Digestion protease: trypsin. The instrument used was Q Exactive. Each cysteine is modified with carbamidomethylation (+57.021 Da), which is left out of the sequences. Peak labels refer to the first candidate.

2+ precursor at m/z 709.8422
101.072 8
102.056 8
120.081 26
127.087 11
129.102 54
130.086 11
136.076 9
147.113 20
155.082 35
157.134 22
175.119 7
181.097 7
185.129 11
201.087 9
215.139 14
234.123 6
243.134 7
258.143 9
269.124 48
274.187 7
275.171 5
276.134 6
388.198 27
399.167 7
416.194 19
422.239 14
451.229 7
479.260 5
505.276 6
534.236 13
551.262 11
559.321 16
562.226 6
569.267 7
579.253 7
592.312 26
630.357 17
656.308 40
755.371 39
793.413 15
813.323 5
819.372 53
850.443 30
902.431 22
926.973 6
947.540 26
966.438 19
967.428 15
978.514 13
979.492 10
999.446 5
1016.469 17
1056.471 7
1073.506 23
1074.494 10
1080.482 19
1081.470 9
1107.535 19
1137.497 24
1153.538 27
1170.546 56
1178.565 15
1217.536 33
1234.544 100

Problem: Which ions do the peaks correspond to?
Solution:
immonium Q 101.072
immonium F 120.081
y1-H2O 129.102
y1-NH3 130.086
immonium Y 136.076
y1 147.113
a2 157.134
b2 185.129
y2-NH3 258.143
internal-PGN 269.124
y2 275.171
internal-PGNF 416.194
y3 422.239
y4-CH4SO 505.276
y4-H2O 551.262
internal-PGNFY 579.253
y5-CH4SO 592.312
y5 656.308
y6-CH4SO 755.371
y6 819.372
y7 966.438
y9-CH4SO 1073.506
y8 1080.482
y9 1137.497
y10-NH3 1217.536

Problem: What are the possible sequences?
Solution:
* LAPGNFYSM[+15.9949]FQK (0.99)

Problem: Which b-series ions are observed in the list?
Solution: b2.

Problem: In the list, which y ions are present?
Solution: y1, y2, y3, y5, y6, y7, y8 and y9.

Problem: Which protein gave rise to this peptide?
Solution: Gcf1p (GCF1, Q59QB8), residues 110 to 121.

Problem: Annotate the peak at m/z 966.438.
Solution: Peak m/z 966.438 -> y7: the last 7 residues (FYSMFQK), charge 1+.